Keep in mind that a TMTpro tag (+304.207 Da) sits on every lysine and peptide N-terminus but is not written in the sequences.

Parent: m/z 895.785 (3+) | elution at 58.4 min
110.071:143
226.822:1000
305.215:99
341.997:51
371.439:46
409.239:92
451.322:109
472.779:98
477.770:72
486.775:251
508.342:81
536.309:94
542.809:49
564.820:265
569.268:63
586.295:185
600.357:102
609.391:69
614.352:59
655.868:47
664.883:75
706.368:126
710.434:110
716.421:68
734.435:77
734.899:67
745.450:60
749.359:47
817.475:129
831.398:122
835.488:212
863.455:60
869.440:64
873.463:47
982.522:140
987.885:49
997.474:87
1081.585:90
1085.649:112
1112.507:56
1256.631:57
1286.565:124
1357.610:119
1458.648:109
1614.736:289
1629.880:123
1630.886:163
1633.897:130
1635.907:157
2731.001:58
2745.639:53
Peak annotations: 586.295 = y5 | 749.359 = y6 +Y | 997.474 = y8 +TF | 1112.507 = y9 +D | 1286.565 = y11 +SS | 1357.610 = y12 +A | 1458.648 = y13 +T | 1614.736 = y15 +GV | 734.435 = b5 | 835.488 = b6 +T | 486.775 = b7++ +H | 536.309 = b8++ +V | 564.820 = b9++ +G | 614.352 = b10++ +V | 664.883 = b11++ +T | 569.268 = y5-NH3 | 716.421 = b5-H2O | 817.475 = b6-H2O | 477.770 = b7-H2O++ | 655.868 = b11-H2O++ | 734.899 = b13-H2O++ | 110.071 = imm H | 305.215 = whole tag
Peptide matches:
  SIGATTHVGVTASSDTFYPGQER | 99%
Elemental formula: C110[13C]7H182N30[15N]2O40; Calculated monoisotopic mass: 2684.3367 Da; Backbone bonds with an ion: 12 of 22; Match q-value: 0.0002; Precursor neutral mass: 2684.333 Da
Likely interfering peptide: SQADYLVTTGK (2+, m/z 896.01): 451.322 = y1 | 508.342 = y2 | 609.391 = y3 | 706.368 = b4 | 710.434 = y4 | 982.522 = b6 | 1081.585 = b7 | 1085.649 = y7

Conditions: Enzyme used for proteolysis: trypsin. The mass spectrometer was Orbitrap Fusion Lumos.